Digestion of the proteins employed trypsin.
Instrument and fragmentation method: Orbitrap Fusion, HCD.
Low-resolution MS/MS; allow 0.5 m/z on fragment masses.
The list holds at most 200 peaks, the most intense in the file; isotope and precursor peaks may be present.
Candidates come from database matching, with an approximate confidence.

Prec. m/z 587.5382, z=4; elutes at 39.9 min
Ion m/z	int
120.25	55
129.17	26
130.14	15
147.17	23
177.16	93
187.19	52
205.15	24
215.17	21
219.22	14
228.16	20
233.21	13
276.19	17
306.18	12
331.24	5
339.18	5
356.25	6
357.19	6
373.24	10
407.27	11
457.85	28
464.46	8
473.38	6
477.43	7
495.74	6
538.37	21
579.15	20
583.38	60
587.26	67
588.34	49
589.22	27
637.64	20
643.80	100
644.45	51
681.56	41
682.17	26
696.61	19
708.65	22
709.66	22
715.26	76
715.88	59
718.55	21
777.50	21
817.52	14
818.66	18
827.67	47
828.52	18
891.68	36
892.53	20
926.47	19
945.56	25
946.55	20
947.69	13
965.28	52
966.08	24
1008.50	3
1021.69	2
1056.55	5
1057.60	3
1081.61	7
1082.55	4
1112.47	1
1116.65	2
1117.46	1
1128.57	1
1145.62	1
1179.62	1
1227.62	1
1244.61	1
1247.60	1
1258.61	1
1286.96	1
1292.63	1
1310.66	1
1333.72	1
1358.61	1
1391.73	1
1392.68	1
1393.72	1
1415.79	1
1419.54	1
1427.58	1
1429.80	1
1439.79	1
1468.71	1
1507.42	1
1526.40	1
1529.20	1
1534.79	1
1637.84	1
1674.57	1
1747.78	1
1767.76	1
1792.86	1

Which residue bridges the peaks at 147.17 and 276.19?
A gap of 129.02 fits glutamate (E), residue mass 129.04.

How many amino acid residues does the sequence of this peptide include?
Number of residues: 19.

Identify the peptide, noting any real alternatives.
GFTLFQTHENREHLVMMEK - 0.99

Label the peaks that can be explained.
y(1) 147.17; y(2) 276.19; y(3) 407.27; y(4) 538.37; y(11)^2+ 708.65; y(13)^2+ 827.67; y(14)^2+ 891.68; y(15)^2+ 965.28; y(16)^2+ 1021.69; y(16)^3+ 681.56; y(17)^3+ 715.26; b(2) 205.15; b(3) 306.18; y(1)-H2O 129.17; y(13)-H2O^2+ 818.66; b(2)-H2O 187.19; b(8)-H2O^2+ 457.85; b(10)-H2O^2+ 579.15; a(2) 177.16; y(10)^2+ or y(15)^3+ 643.80; precursor-H2O^4+ 583.38; immonium F 120.25

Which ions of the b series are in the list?
b2 and b3.